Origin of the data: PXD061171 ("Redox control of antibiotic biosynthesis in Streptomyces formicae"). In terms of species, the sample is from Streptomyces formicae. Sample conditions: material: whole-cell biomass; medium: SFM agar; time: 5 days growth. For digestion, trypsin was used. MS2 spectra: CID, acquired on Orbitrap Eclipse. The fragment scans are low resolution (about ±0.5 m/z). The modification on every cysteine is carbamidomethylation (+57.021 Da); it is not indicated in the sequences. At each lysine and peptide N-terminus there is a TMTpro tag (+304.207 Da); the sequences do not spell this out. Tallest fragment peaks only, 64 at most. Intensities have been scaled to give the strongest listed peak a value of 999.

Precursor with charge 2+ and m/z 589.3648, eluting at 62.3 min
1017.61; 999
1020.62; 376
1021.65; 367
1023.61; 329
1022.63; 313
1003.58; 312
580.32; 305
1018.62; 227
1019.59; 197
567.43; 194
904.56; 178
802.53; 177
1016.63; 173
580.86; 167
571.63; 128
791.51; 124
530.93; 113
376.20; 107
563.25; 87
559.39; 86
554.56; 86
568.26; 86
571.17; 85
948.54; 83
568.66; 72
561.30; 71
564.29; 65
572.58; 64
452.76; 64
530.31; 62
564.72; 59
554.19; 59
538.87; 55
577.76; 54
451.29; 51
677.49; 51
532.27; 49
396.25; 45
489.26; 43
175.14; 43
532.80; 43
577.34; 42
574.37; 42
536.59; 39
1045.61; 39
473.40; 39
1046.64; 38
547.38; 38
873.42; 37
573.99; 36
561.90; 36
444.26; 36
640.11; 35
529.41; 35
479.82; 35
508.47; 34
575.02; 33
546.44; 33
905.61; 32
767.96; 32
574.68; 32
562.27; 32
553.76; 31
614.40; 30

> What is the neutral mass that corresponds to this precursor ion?
(m/z − 1.00728) × 2 = 1176.715 Da.

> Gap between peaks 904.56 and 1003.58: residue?
The observed gap, 99.02, agrees with the residue mass of valine (V), 99.07.

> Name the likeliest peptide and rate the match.
  ASTLNLVR 99%

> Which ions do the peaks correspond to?
b7: 1003.58
p-H2O++: 580.32
b6: 904.56
y7: 802.53
b5: 791.51
b1: 376.20
b4: 677.49
y1: 175.14
b3-H2O: 546.44
b6 isotope: 905.61
y5: 614.40

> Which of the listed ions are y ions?
y1, y5 and y7.

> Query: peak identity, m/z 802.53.
At m/z 802.53: y7, corresponding to the last 7 residues (STLNLVR), charge 1+.